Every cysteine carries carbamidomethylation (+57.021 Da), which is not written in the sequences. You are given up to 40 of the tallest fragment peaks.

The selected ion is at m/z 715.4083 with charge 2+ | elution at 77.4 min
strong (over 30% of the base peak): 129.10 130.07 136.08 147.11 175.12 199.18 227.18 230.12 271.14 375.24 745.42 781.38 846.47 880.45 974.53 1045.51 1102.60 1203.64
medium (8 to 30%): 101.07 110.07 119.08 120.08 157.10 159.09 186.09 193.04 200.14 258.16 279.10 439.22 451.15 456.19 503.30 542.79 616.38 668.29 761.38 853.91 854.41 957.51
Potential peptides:
  LLTQQTELQSLR: 99%
Mods: none; Elemental formula: C61H108N18O21; Theoretical neutral mass: 1428.7936 Da; Precursor mass error: +5.9 ppm; Intensity explained: 45%; Source protein: Tumor necrosis factor ligand superfamily member 13 (TNFSF13, O75888); Precursor neutral mass: 1428.802 Da; Order taken from the database: T3-Q4, S10-L11
Fragment annotation: 101.07 is imm Q, 175.12 is y1+, 199.18 is a2+, 227.18 is b2+, 230.12 is internal TQ, 375.24 is y3+, 503.30 is y4+, 542.79 is y9-H2O++, 616.38 is y5+, 745.42 is y6+, 846.47 is y7+, 957.51 is y8-NH3+, 974.53 is y8+, 1203.64 is y10+

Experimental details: The specimen is from Homo sapiens. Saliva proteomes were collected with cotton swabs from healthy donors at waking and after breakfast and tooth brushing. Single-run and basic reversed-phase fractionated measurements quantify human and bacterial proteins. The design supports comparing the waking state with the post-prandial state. Sample conditions: material: saliva; clinical group: healthy. The data were collected using HCD fragmentation.